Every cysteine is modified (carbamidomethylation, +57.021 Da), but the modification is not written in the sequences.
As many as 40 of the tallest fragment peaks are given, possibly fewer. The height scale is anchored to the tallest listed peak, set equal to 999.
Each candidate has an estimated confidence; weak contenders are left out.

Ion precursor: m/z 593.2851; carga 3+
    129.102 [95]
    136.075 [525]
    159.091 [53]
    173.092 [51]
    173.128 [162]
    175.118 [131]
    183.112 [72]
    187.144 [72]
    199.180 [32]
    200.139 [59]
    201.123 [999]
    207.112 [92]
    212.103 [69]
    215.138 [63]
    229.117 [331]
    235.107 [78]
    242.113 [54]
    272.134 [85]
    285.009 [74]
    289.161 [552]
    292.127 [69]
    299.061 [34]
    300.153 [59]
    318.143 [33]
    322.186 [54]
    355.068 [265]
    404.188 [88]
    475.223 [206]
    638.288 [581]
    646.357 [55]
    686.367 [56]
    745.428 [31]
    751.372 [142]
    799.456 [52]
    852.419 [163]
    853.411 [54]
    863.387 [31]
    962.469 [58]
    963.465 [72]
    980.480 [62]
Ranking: {"DLATSFYQTLYADNR": 0.99}
Modified residues: none; Chemical formula: C79H116N20O27; Calculated mass: 1776.8319 Da; Protein: Cytosol aminopeptidase domain-containing protein (PTTT1_LOCUS52134, A0A8J9XCY1); Protein's organism: Phaeodactylum tricornutum; Measured neutral mass: 1776.833 Da
Peak annotations:
201.12: a2
638.29: y5
289.16: y2
136.08: Imm-Y
229.12: b2
475.22: y4
852.42: y7
751.37: y6
175.12: y1
207.11: internal-SF-CO
404.19: y3
272.13: y2-NH3
235.11: internal-SF
187.14: internal-TL-CO
292.13: internal-YQ
215.14: internal-TL
980.48: y8
300.15: b3
962.47: y8-H2O
173.09: internal-AT

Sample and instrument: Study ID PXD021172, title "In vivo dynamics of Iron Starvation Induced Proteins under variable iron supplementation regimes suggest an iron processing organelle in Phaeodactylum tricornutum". The sample material stems from Phaeodactylum tricornutum. Sample details: material: cells. Digestion protease: trypsin. Mass spectrometer used: Q Exactive Plus.